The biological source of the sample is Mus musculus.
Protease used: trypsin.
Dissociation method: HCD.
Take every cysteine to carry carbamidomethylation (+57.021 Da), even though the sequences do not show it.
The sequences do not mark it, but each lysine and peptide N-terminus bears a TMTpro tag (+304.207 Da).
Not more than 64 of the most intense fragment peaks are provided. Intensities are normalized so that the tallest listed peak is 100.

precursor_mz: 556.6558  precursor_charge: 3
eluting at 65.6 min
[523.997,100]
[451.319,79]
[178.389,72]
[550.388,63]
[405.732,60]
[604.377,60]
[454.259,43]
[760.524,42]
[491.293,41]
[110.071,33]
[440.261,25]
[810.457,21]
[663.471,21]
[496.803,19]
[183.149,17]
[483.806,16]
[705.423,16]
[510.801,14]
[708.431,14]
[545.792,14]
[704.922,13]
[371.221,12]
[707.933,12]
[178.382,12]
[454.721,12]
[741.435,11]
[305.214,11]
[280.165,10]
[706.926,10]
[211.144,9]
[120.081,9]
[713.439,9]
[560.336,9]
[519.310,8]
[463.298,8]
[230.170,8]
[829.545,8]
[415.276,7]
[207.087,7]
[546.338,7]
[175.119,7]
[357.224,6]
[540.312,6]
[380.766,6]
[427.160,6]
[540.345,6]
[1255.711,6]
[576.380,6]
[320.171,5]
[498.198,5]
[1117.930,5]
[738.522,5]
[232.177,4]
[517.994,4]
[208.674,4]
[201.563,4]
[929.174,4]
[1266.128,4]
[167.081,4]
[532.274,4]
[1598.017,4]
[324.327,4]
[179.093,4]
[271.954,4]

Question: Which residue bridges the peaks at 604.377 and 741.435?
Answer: The spacing of 137.058 matches histidine (H), whose residue mass is 137.059.

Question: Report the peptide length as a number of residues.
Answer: Peptide length = 8 residues.

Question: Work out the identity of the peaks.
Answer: y1 (451.32), y2 (550.39), y3 (663.47), y4 (760.52), y4++ (380.77), b1 (491.29), b2 (604.38), b3 (741.44), b3++ (371.22), b4++ (454.72), y5-H3PO4 (829.55), y5-H3PO4++ (415.28), y6-H3PO4++ (483.81), y7-H3PO4++ (540.35), b4-H3PO4 (810.46), b4-H3PO4++ (405.73), b5-H3PO4++ (454.26), b6-H3PO4++ (510.80), b7-H3PO4++ (560.34), a1 (463.30), a2 (576.38), a3 (713.44), p-H3PO4+++ (524.00), int(PL-CO) (183.15), int(PL) (211.14), imm H (110.07), cleaved tag (305.21)

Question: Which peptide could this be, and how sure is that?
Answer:
  WLHS(ph)PLVK (confidence 99%)

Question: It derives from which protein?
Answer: Guanine nucleotide-binding protein-like 3-like protein (Gnl3l, Q6PGG6), residues 456 to 463.

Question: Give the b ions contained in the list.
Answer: b1, b2, b3 and b4.

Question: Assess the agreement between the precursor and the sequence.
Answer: The calculated value is m/z 556.6558, and the resulting error is -0.1 ppm.

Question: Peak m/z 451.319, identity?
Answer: The peak at m/z 451.319 is assigned to y1, which represents the last residue (K), charge 1+.